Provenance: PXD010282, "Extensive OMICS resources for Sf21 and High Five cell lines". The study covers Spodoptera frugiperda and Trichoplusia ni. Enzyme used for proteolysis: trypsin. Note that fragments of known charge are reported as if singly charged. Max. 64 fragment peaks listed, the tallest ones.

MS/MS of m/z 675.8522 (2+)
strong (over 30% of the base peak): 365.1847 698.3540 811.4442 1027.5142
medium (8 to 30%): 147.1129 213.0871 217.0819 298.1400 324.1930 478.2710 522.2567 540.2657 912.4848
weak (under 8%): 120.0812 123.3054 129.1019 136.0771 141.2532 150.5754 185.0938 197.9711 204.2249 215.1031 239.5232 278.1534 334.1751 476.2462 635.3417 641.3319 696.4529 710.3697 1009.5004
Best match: (pyro)-QLVDTLGYLSMK
Confidence: almost certain, 99%
PTMs: cyclisation to pyroglutamate on the N-terminus
Chemical formula: C61H99N13O19S
Backbone bonds with an ion: 9 of 11
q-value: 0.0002
Peak labels: {"y1": 147.1129, "y2": 278.1534, "y3": 365.1847, "y4": 478.2710, "y5": 641.3319, "y6": 698.3540, "y7": 811.4442, "y8": 912.4848, "y9": 1027.5142, "b3": 324.1930, "b5": 540.2657, "b7": 710.3697, "y1-H2O": 129.1019, "y9-H2O": 1009.5004, "b5-H2O": 522.2567, "b6-H2O": 635.3417, "internal-VD": 215.1031, "internal-DT": 217.0819, "internal-LGY": 334.1751, "Y immonium": 136.0771}